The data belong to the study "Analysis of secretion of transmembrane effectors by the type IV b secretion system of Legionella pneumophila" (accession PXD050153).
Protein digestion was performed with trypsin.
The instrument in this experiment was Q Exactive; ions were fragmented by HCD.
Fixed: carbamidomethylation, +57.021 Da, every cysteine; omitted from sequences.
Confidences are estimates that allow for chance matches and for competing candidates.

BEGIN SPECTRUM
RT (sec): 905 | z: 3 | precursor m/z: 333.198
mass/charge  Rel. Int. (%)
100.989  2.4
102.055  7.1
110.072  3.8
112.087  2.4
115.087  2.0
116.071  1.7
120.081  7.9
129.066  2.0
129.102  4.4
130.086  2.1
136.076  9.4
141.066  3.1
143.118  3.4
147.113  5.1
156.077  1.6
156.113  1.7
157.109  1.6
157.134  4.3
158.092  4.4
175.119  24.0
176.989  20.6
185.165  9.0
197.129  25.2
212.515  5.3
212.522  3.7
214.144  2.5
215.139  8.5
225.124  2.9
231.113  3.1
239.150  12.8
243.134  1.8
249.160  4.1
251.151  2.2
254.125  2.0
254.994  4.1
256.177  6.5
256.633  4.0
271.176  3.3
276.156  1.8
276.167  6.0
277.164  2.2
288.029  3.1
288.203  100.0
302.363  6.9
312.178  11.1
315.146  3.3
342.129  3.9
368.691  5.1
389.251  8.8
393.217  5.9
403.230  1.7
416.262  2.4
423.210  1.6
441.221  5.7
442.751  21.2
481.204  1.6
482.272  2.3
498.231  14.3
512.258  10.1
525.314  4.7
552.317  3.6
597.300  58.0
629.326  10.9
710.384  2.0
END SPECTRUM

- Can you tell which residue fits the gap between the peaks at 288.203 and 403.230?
  Difference 115.027, in line with aspartate (D) (residue mass 115.027).

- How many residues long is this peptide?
  Length: 8 residues.

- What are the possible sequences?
  IVRPEDIR
Est. probability: 0.99

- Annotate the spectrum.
  288.203,y2
175.119,y1
442.751,y7++
498.231,internal RPED
629.326,y5
185.165,a2
102.055,E immonium
393.217,y6++
158.092,y1-NH3
342.129,internal PED
271.176,y2-NH3
112.087,R-NH3 immonium
482.272,internal VRPE
710.384,b6
403.230,y3
157.109,y1-H2O

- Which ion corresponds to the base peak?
  m/z 288.203 is y2: the last 2 residues (IR), charge 1+.

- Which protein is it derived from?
  Spermidine/putrescine import ATP-binding protein PotA (potA, Q5ZWE4), residues 280 to 287.

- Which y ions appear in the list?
  y1, y2, y3, y5, y6 and y7.

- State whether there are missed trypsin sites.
  None present.